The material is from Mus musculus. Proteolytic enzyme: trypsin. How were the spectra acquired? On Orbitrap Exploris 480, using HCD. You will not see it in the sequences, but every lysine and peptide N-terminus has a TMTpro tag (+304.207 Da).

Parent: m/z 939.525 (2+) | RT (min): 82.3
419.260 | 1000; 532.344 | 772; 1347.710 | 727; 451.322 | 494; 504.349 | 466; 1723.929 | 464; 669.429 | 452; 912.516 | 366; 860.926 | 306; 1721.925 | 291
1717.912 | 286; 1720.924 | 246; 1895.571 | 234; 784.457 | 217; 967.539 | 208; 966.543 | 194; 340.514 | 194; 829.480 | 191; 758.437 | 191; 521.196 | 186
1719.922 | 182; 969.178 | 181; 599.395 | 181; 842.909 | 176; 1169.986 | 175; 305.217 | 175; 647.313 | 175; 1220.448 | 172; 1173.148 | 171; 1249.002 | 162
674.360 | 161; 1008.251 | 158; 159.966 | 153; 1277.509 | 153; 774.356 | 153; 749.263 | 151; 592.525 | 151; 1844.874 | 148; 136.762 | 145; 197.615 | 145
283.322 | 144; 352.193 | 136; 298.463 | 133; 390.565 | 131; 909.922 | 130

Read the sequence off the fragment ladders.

The neutral mass of the precursor (m/z 939.525, 2+) is 1877.035 Da.

y fragments, read from the C-terminus, starting with one water and one proton (19.018):
y1 451.322: +432.304 = K(+304.21)
y3 669.429: +218.107 = a gap that may be A + F (this step gives no order)
y4 784.457: +115.028 = D
y5 912.516: +128.059 = Q
From the final y ion to the full peptide (MH+): 965.53 = a stretch of undetermined residues

Starting from a proton (1.007), the b series reads from the N-terminus:
b1 419.260: +418.253 = N with the terminal +304.21
b2 532.344: +113.084 = L/I
b4 758.437: +226.093 = a gap that may be E + P (this step gives no order)
b5 829.480: +71.043 = A
b6 966.543: +137.063 = H

What the steps support is NL[226.093]AHQD[218.107]K; they leave the rest open. L = Leu or Ile.

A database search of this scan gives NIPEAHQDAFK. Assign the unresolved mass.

The gap of 226.093 is PE, calculated 226.095.
The gap of 218.107 is AF, calculated 218.106.
The peptide's calculated mass is 1877.029 Da.

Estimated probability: 0.99
What each peak is: y_1 = 451.322; y_3 = 669.429; y_4 = 784.457; y_5 = 912.516; b_1 = 419.260; b_2 = 532.344; b_4 = 758.437; b_5 = 829.480; b_6 = 966.543; a_2 = 504.349; whole tag = 305.217; b_6 M+1 = 967.539